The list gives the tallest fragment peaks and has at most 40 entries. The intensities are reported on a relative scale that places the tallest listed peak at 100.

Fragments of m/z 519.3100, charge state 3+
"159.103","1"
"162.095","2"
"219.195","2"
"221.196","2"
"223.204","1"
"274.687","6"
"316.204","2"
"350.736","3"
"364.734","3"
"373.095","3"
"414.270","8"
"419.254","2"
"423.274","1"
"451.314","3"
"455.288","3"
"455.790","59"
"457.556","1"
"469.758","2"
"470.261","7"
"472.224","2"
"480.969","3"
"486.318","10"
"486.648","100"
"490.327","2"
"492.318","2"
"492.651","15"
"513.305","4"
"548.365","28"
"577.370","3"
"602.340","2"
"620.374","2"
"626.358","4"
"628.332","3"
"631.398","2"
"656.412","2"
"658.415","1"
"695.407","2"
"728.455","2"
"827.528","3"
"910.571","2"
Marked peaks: [(274.687, "y2++"), (316.204, "y3-H3PO4++"), (364.734, "b4++"), (414.270, "b5++"), (451.314, "y1+"), (455.790, "b6-H3PO4++"), (486.648, "precursor-H3PO4+++"), (513.305, "precursor-H2O+++"), (548.365, "y2+"), (631.398, "y3-H3PO4+"), (827.528, "b5+"), (910.571, "b6-H3PO4+")]
ID: (+304.21)-RAPVVT(+79.97)PK(+304.21)
How sure: probable
Alternative assignments: none found
Formula: C53[13C]14H119N18[15N]2O19P
Share of listed intensity explained: 73%
Bond coverage: 4 of 7
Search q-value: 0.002
Species: Phaeodactylum tricornutum

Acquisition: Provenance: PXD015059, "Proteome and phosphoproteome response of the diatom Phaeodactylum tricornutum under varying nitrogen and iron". In terms of species, the sample is from Phaeodactylum tricornutum. Trypsin digestion, iTRAQ 8-plex labelling, fractionation, IMAC phosphopeptide enrichment for phospho runs, LC-MS/MS on LTQ Orbitrap Velos or Velos Pro. Recorded for this sample: material: cells. Proteins were subjected to digestion with trypsin. Instrument: LTQ Orbitrap Velos.